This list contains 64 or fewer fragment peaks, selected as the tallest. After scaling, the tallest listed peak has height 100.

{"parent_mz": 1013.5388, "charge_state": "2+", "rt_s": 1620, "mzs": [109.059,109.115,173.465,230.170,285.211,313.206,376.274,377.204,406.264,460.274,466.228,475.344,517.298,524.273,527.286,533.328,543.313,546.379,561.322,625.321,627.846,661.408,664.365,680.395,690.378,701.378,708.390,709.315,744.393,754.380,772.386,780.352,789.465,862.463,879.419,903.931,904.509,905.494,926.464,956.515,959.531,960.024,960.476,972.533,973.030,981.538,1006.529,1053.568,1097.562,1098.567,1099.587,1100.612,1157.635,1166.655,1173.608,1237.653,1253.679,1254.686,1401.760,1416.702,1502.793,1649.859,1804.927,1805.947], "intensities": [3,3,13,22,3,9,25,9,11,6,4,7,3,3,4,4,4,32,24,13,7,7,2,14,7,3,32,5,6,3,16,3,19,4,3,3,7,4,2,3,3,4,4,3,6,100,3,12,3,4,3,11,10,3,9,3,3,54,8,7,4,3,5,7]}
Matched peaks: 376.274 y1 +K[TMT6plex] | 475.344 y2 +V | 546.379 y3 +A | 661.408 y4 +D | 789.465 y5 +Q | 1100.612 y8 +PVD | 1157.635 y9 +G | 1254.686 y10 +P | 627.846 y10^2 | 1401.760 y11 +F | 701.378 y11^2 | 1502.793 y12 +T | 1649.859 y13 +F | 377.204 b1 +[TMT6plex]-M[Oxidation] | 524.273 b2 +F | 625.321 b3 +T | 772.386 b4 +F | 926.464 b6 +PG | 1237.653 y10-NH3 | 460.274 b2-CH4SO | 561.322 b3-CH4SO | 708.390 b4-CH4SO | 754.380 b4-H2O | 862.463 b6-CH4SO | 1173.608 b9-CH4SO | 1416.702 b11-CH4SO | 744.393 a4 | 981.538 parent-CH4SO^2 | 466.228 internal PGPVD | 230.170 intact tag
Leading candidate: [TMT6plex]-M[Oxidation]FTFPGPVDQDAVK[TMT6plex] (confidence 0.99)
PTMs: a TMT 6/10/11-plex tag on the N-terminus, oxidation on M1 and a TMT 6/10/11-plex tag on K14 | Formula: C87[13C]8H146N18[15N]2O26S | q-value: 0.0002 | Observed mass: 2025.063 Da | Residues whose order the peaks leave open: P7-D9

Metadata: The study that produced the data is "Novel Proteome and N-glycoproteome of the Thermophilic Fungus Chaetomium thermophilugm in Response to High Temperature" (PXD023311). Organism(s): Thermochaetoides thermophila. Conditions of this sample: strain: CGMCC 3.17990; material: mycelium; medium: CCM medium; time: 3 days growth; temperature: 30, 50 and 55 °C mixed in one TMT set; fraction: 3. Peptides were produced with trypsin as the protease. Setup: Q Exactive Plus, HCD.